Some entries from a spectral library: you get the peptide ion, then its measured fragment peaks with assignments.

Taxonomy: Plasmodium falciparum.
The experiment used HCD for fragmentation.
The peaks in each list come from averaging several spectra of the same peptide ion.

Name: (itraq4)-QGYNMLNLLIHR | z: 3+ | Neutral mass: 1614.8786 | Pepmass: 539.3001
110.071/0.07 Imm-H
136.076/0.43 Imm-Y
145.109/0.08 whole tag
155.118/0.04
175.119/0.13 y1
183.113/0.05
246.193/0.04
289.211/0.14
291.215/0.56
312.178/0.07 y2
388.267/0.08
402.295/0.30
404.299/0.63
405.258/0.04
425.262/0.37 y3
462.280/0.21
465.258/0.06 a3
493.252/0.10 b3
515.379/0.25
517.383/0.47
545.269/0.06
561.349/0.12
576.349/0.06
589.345/0.06
605.292/0.05
606.294/0.05
607.296/1.00 b4
633.310/0.05
644.336/0.11
651.431/0.26 y5
710.342/0.11 a5
738.337/0.44 b5
748.447/0.08 y6-NH3
757.421/0.12
765.473/0.41 y6
776.443/0.05
851.420/0.08 b6
878.557/0.06 y7
941.543/0.04
965.463/0.09 b7
Match probability: 0.99

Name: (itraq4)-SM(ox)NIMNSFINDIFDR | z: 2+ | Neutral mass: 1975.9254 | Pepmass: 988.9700
110.071/0.16
136.076/0.19
145.108/0.18 whole tag
145.113/0.09
173.518/0.12
175.119/1.00 y1
204.146/0.12 a1
232.141/0.24 b1
273.120/0.08 y2-NH3
290.146/0.09 y2
291.215/0.20
343.162/0.11 internal IND
379.177/0.13 b2
401.228/0.09
420.188/0.11 y3-NH3
429.222/0.58 b3-CH4SO
430.205/0.15
437.215/0.19 y3
465.226/0.12 a3
493.220/0.53 b3
514.312/0.31
542.306/0.50 b4-CH4SO
550.299/0.82 y4
578.310/0.31 a4
606.305/0.45 b4
665.326/0.19 y5
673.347/0.14 b5-CH4SO
779.369/0.21 y6
787.391/0.13 b6-CH4SO
852.385/0.09
892.454/0.16 y7
948.461/0.19
956.971/0.49 p-CH4SO++
957.470/0.78 p-CH4SO++ 13C
980.461/0.14 p-NH3++
1039.521/0.16 y8
1126.554/0.29 y9
1240.597/0.33 y10
1371.637/0.45 y11
1484.723/0.09 y12
Match probability: 0.99

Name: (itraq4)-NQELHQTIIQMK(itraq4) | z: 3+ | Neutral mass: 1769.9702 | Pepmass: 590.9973
110.071/0.25 Imm-H
136.076/0.10
145.109/0.24 whole tag
163.119/0.10
291.215/1.00 y1
383.702/0.16 b5++
388.233/0.11
392.215/0.10
404.298/0.13
405.257/0.24
414.320/0.10
422.255/0.51 y2
438.284/0.17
442.315/0.21
447.731/0.35 b6++
468.791/0.82
489.249/0.46 b7-H2O++
498.253/0.28 b7++
516.253/0.65 b3
531.793/0.09
532.302/0.24 y3-H2O
533.286/0.51 y3-NH3
546.291/0.09
550.315/0.26 y3
555.399/0.27
559.315/0.09
569.364/0.10
570.336/0.11
574.309/0.30
583.328/0.10
584.994/0.17 p-H2O+++
585.326/0.28 p-NH3+++
598.246/0.16
629.336/0.88 b4
663.399/0.61 y4
692.462/0.12
738.403/0.10 a5
766.397/0.28 b5
776.481/0.17 y5
877.529/0.20 y6
Match probability: 0.99

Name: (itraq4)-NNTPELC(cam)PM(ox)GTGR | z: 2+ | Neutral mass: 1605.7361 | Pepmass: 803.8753
110.072/0.29
129.103/0.15
133.062/0.10
136.076/0.19
145.109/0.30 whole tag
147.113/0.09
175.120/0.18 y1
216.099/0.08 internal GTG
228.136/0.09
229.094/0.22
231.158/0.09 a1
232.141/0.09 y2
259.153/0.45 b1
291.216/0.39
372.239/0.11
373.197/0.31 b2
390.211/0.09 y4
405.259/0.15
430.218/0.18
446.250/0.21 a3
456.234/0.48 b3-H2O
474.245/0.34 b3
544.286/0.08
553.275/0.09
570.301/0.23 y6-CH4SO
634.301/0.08 y6
700.342/0.12 b5
729.355/0.07
730.333/0.14 y7-CH4SO
762.873/0.09
763.369/0.13
771.879/0.59 p-CH4SO++
813.427/0.09 b6
843.419/0.16 y8-CH4SO
973.460/0.08 b7
1069.513/1.00 y10-CH4SO
1133.512/0.25 y10
1170.561/0.11 y11-CH4SO
1284.606/0.16 y12-CH4SO
1398.646/0.28
Match probability: 0.99